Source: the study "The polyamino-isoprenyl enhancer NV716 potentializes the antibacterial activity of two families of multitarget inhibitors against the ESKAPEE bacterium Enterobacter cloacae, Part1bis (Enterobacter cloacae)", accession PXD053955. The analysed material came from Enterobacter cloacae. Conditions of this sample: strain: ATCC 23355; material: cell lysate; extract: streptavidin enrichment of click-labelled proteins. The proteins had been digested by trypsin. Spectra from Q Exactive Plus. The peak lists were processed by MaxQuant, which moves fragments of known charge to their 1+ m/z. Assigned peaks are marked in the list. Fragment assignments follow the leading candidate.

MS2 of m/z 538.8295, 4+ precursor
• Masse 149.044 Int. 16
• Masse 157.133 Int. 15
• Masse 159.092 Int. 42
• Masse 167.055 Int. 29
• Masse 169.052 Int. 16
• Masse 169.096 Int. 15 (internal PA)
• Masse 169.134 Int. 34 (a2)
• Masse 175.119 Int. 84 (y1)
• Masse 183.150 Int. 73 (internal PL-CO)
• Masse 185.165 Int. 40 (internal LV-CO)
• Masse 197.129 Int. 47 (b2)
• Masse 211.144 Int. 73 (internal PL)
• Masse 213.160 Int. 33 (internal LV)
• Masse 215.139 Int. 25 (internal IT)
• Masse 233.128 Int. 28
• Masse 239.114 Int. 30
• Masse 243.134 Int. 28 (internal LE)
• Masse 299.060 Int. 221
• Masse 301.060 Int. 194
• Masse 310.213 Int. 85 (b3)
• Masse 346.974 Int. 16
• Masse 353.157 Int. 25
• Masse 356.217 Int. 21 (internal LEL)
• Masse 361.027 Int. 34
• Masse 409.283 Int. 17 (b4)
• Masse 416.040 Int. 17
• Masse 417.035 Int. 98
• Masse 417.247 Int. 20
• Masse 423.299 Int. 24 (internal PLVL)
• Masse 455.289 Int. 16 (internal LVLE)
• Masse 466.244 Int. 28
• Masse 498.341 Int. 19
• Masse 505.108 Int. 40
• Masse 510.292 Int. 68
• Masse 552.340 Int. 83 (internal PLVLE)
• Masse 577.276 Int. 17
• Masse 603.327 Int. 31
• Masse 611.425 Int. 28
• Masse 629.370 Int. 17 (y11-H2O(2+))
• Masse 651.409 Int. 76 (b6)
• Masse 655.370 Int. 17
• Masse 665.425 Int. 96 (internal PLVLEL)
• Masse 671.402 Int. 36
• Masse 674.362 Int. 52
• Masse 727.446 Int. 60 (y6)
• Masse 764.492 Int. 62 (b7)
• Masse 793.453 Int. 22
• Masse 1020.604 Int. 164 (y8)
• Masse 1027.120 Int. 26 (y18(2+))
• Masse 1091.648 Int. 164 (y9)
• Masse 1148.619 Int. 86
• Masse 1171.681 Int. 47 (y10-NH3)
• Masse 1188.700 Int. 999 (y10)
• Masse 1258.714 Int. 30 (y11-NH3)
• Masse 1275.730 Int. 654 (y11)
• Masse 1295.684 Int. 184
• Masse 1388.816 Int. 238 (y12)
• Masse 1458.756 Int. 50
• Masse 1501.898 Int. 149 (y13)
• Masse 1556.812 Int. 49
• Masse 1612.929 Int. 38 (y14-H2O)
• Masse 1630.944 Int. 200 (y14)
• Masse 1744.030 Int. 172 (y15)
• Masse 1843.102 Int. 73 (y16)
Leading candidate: VPLVLELLSPAHRPLQITR
Confidence: 99%
Alternatives: none found
PTMs: none; Chemical formula: C99H170N28O25; Intensity explained: 72%; Bond coverage: 13 of 18; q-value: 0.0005; Precursor neutral mass: 2151.289 Da; Order not shown by the fragments: H12-R13, P14-T18